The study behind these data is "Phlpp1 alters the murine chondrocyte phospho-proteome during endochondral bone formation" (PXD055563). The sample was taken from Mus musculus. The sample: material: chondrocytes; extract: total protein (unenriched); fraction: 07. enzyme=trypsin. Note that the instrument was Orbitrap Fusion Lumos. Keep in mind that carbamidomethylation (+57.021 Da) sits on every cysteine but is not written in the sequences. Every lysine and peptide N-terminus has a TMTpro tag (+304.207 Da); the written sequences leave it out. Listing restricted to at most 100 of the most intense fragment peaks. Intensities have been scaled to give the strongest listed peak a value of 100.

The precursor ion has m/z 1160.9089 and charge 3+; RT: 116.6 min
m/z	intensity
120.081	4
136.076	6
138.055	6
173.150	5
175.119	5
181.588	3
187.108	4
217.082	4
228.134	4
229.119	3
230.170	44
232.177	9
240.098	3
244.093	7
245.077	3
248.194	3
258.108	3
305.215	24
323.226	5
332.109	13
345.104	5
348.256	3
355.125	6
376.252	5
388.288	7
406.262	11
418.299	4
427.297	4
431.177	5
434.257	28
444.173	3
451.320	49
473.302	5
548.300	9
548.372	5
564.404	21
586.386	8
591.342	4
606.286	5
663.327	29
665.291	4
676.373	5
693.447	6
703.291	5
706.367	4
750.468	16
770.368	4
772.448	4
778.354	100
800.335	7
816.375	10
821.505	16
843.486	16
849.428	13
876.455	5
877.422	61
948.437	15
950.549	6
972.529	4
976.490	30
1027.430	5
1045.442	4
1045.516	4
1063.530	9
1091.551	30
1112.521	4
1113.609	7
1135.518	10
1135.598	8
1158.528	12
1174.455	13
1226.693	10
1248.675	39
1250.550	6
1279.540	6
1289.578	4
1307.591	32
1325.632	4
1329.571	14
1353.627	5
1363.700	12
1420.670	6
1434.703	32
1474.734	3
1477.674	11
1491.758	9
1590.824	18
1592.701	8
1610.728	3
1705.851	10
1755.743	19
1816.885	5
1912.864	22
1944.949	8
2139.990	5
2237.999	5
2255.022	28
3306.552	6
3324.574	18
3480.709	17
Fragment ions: 451.320 is y1; 564.404 is y2; 693.447 is y3; 750.468 is y4; 821.505 is y5; 950.549 is y6; 1113.609 is y7; 1226.693 is y8; 1363.700 is y9; 1491.758 is y10; 1590.824 is y11; 1705.851 is y12; 434.257 is b1; 548.300 is b2; 663.327 is b3; 778.354 is b4; 877.422 is b5; 976.490 is b6; 1063.530 is b7; 1307.591 is b9; 1420.670 is b10; 2255.022 is b17; 1474.734 is y10-17; 1816.885 is y13-17; 1944.949 is y14-17; 1045.516 is b7-18; 1289.578 is b9-18; 2237.999 is b17-17; 406.262 is a1; 849.428 is a5; 3480.709 is precursor; 187.108 is internal-VS; 217.082 is internal-SE; 228.134 is internal-VQ; 229.119 is internal-DL; 240.098 is internal-EAG-18; 244.093 is internal-QD; 245.077 is internal-ED; 258.108 is internal-EAG; 332.109 is internal-SED; 345.104 is internal-NDD; 431.177 is internal-VSED; 444.173 is internal-NDDV; 136.076 is imm(Y); 305.215 is cleaved tag
Potential peptides:
1. ENDDVVSEDLVQQDVQDLYEAGELK plus a sodium ion in place of a proton (+21.982 Da), site not determined (high)
Precursor neutral mass: 3479.705 Da